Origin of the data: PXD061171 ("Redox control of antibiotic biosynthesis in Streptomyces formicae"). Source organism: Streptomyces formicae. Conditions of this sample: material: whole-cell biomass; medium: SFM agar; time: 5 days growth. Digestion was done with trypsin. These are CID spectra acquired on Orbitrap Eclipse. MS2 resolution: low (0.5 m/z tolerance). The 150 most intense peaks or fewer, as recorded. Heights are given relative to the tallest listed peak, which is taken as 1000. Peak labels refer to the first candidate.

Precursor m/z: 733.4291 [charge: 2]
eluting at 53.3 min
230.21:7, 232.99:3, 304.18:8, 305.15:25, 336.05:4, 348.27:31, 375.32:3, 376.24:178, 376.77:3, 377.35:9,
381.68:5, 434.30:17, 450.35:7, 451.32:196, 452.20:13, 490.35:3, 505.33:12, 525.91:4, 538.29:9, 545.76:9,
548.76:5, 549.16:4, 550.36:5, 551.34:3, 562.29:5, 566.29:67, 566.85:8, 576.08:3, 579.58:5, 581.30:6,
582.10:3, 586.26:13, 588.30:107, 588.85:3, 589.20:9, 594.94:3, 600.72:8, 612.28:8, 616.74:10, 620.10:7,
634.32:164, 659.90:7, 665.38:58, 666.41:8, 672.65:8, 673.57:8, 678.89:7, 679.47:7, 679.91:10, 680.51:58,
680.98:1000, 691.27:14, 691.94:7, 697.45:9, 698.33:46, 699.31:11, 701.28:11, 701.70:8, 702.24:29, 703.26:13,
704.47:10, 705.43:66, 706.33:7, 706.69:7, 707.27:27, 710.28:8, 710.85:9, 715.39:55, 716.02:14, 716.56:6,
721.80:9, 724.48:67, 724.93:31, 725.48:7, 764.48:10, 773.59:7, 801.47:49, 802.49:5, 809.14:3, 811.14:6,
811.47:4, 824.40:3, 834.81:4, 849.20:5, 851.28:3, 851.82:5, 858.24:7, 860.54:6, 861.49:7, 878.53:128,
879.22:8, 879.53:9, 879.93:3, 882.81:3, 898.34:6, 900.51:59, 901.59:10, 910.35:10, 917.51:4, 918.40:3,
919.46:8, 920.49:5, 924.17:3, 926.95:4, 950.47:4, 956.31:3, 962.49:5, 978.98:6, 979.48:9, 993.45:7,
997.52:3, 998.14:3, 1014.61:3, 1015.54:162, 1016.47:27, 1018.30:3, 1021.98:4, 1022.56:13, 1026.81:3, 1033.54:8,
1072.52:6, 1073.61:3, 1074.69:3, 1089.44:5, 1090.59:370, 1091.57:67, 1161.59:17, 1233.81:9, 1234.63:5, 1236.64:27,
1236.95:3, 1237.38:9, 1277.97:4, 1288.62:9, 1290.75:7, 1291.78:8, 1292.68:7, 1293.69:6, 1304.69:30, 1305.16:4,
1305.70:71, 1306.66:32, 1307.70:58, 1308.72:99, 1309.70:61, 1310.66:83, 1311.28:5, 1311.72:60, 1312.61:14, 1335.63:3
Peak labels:
348.27	a(1)
376.24	b(1)
451.32	y(1)
452.20	y(1) isotope
566.29	y(2)
588.30	b(3)
665.38	y(3)
666.41	y(3) isotope
702.24	b(4)
703.26	b(4) isotope
724.48	parent-H2O 2+
801.47	b(5)
802.49	b(5) isotope
878.53	y(5)
900.51	b(6)
901.59	b(6) isotope
1015.54	b(7)
1016.47	b(7) isotope
1090.59	y(7)
1091.57	y(7) isotope
Rank 1: [TMTpro]-APDNVVDK[TMTpro]
Confidence: 0.99
Chemical formula: C52[13C]14H110N12[15N]4O20
Monoisotopic mass: 1464.8433 Da
Explained intensity: 38%
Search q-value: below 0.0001
Protein match: Valine--tRNA ligase (valS, A0ABY3WR93)
Taxon: Streptomyces formicae
Neutral mass: 1464.844 Da
Order not fixed by the main ion series: P2-D3